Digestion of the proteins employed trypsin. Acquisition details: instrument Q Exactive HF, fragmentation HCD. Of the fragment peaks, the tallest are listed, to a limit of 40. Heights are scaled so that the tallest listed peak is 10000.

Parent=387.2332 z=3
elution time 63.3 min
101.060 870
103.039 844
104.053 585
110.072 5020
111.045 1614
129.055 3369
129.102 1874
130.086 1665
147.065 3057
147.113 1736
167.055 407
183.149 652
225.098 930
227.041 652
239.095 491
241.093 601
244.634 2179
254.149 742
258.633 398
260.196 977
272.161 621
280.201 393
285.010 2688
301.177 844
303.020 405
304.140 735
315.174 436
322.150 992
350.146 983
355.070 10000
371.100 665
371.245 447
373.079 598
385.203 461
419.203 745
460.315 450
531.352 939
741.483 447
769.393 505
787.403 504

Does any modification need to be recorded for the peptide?
None.

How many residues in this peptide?
11 amino acid residues.

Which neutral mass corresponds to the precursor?
First m/z − 1.00728, then × 3: 1158.678 Da.

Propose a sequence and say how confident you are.
PSHPPIASLLK, firm

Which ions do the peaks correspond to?
110.07 -> immonium H; 129.10 -> y1-H2O; 130.09 -> y1-NH3; 147.11 -> y1; 254.15 -> int. IAS-H2O; 258.63 -> b5^2; 260.20 -> y2; 272.16 -> int. IAS; 304.14 -> b3-H2O; 315.17 -> b6^2; 322.15 -> b3; 371.25 -> y7^2; 385.20 -> b8-H2O^2; 419.20 -> b4; 460.32 -> y4; 531.35 -> y5; 741.48 -> y7; 769.39 -> b8-H2O; 787.40 -> b8

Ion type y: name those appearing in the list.
y1, y2, y4, y5 and y7.

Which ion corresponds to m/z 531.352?
Identity of m/z 531.352: y5 - the last 5 residues (ASLLK), charge 1+.